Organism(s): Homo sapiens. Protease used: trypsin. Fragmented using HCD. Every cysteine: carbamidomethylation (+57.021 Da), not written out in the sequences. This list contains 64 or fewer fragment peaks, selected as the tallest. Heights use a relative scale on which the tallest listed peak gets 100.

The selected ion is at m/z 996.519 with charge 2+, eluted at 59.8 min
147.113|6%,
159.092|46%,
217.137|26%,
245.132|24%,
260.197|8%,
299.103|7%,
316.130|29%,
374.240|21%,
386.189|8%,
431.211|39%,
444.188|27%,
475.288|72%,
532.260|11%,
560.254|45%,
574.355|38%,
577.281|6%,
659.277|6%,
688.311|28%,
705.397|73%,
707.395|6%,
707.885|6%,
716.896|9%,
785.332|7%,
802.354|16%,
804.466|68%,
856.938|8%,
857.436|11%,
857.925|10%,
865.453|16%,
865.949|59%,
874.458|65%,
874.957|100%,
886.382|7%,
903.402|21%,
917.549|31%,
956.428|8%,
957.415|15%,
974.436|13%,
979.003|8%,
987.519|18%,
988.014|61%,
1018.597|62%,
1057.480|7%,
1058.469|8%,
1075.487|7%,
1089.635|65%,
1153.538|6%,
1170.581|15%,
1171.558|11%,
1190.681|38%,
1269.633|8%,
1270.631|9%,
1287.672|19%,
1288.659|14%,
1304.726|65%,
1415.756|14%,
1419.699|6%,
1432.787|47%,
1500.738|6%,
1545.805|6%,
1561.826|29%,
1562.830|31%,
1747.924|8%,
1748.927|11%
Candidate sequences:
1. MIWEQNTATIVMVTNLK, 0.99
Modifications: none
Formula: C88H146N22O26S2
Theoretical neutral mass: 1991.0220 Da
Backbone bonds with an ion: 15 of 16
From protein: Receptor-type tyrosine-protein phosphatase alpha (PTPRA, P18433)
Organism: Homo sapiens
Precursor neutral mass: 1991.023 Da
Residues the ladder does not order: M1-I2
Peaks accounted for: 874.957 = y_15²⁺ M+1 | 705.397 = y_6 | 475.288 = y_4 | 804.466 = y_7 | 1304.726 = y_12 | 1089.635 = y_10 | 874.458 = y_15²⁺ | 1018.597 = y_9 | 988.014 = parent-NH3²⁺ | 865.949 = y_15-NH3²⁺ | 1432.787 = y_13 | 159.092 = immonium W | 560.254 = b_4 | 431.211 = b_3 | 1190.681 = y_11 | 574.355 = y_5 | 917.549 = y_8 | 1562.830 = y_14 M+1 | 1561.826 = y_14 | 316.130 = int(WE) | 688.311 = b_5 | 444.188 = int(WEQ) | 217.137 = a_2 | 245.132 = b_2 | 374.240 = y_3 | 903.402 = b_7 | 987.519 = parent-H2O²⁺ | 865.453 = y_15-H2O²⁺ | 802.354 = b_6 | 957.415 = b_8-NH3 | 1415.756 = y_13-NH3 | 974.436 = b_8 | 532.260 = a_4 | 716.896 = y_13²⁺ | 1270.631 = b_11-H2O M+1 | 1269.633 = b_11-H2O | 260.197 = y_2 | 1058.469 = b_9-NH3 | 956.428 = b_8-H2O | 785.332 = b_6-NH3 | 1057.480 = b_9-H2O | 886.382 = b_7-NH3 | 1075.487 = b_9 | 147.113 = y_1 | 707.885 = y_13-H2O²⁺